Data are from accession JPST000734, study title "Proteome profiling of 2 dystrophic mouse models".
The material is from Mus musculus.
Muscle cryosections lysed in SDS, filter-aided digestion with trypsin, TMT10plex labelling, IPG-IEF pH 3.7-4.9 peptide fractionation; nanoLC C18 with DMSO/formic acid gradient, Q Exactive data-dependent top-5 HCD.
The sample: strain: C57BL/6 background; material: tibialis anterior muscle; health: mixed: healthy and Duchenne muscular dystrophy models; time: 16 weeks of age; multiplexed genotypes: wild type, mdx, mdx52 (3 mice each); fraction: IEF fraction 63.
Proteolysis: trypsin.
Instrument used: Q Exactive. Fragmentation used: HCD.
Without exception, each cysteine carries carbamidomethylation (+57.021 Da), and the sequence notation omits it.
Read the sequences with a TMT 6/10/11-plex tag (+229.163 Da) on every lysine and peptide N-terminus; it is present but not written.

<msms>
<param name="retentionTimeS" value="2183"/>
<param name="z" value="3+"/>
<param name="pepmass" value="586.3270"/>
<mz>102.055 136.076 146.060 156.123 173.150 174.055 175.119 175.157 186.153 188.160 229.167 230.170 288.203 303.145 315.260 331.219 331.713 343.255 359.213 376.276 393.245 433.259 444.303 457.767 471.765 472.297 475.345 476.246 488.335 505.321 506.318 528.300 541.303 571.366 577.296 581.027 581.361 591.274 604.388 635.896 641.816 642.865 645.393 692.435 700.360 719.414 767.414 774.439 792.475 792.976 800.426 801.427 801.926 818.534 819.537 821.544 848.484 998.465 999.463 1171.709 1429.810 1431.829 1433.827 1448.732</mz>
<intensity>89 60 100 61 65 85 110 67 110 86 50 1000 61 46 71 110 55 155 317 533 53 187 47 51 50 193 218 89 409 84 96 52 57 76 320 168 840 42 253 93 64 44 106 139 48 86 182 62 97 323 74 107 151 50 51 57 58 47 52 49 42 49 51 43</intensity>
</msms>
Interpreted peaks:
| m/z | ion |
|---|---|
| 102.055 | imm E |
| 136.076 | imm Y |
| 230.170 | intact tag |
| 315.260 | a1 |
| 331.713 | b3^2 |
| 343.255 | b1 |
| 376.276 | y1 |
| 475.345 | y2 |
| 506.318 | b2 |
| 577.296 | b7^2 |
| 604.388 | y3 |
| 641.816 | b8^2 |
| 645.393 | b3-NH3 |
| 719.414 | y4 |
| 774.439 | b4-NH3 |
| 848.484 | b5 |
Hits:
1) LYREGW(+3.99)DEVK | highly likely
Mods: oxidation to kynurenine on W6
Molecular formula: C74[13C]8H127N17[15N]2O23
Theoretical neutral mass: 1755.9561 Da
Share of listed intensity explained: 37%
Cleavages seen: 8 of 9
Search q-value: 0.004
Source protein: Nebulin (Neb, A0A571BF58)
Organism: Mus musculus
Precursor neutral mass: 1755.959 Da
Residues whose order the peaks leave open: E4-G5